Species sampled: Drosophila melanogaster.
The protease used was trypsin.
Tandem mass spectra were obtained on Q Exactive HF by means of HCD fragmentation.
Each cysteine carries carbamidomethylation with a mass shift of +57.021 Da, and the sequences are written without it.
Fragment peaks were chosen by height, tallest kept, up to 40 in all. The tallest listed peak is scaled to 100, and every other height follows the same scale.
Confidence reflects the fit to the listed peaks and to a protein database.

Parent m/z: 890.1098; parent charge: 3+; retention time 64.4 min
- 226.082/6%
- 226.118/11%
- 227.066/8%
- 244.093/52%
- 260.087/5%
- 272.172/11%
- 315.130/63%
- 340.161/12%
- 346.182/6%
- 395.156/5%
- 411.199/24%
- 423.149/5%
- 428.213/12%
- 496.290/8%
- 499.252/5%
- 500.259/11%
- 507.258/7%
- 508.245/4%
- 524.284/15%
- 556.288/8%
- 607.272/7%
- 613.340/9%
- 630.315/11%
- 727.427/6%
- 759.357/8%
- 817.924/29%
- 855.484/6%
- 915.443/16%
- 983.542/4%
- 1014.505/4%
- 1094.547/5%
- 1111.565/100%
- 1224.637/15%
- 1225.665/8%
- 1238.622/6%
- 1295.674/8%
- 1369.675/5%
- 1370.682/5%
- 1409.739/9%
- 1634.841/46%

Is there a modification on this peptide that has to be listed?
No.

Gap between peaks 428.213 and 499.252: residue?
The residue mass of alanine (A) is 71.037, which matches the gap of 71.039.

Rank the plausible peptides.
DQALASGDYIPQNALPVGVEHFGNR
Assignment confidence: almost certain

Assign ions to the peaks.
{"226.082": "b2-H2O", "226.118": "int PQ", "227.066": "b2-NH3", "244.093": "b2", "260.087": "int SGD", "315.130": "b3", "340.161": "int PQN", "346.182": "y3", "411.199": "int PQNA", "423.149": "int SGDY", "428.213": "b4", "499.252": "b5", "524.284": "int PQNAL", "556.288": "y10++", "630.315": "y5", "759.357": "y6", "817.924": "y15++", "915.443": "y8", "1014.505": "y9", "1094.547": "y10-NH3", "1111.565": "y10", "1224.637": "y11", "1238.622": "b24-H2O++", "1295.674": "y12", "1409.739": "y13", "1634.841": "y15"}

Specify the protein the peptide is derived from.
Protein yellow (y, P09957), residues 45 to 69.

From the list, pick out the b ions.
b2, b3, b4 and b5.

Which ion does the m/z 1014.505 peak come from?
The signal at m/z 1014.505 corresponds to y9, namely the last 9 residues (VGVEHFGNR), charge 1+.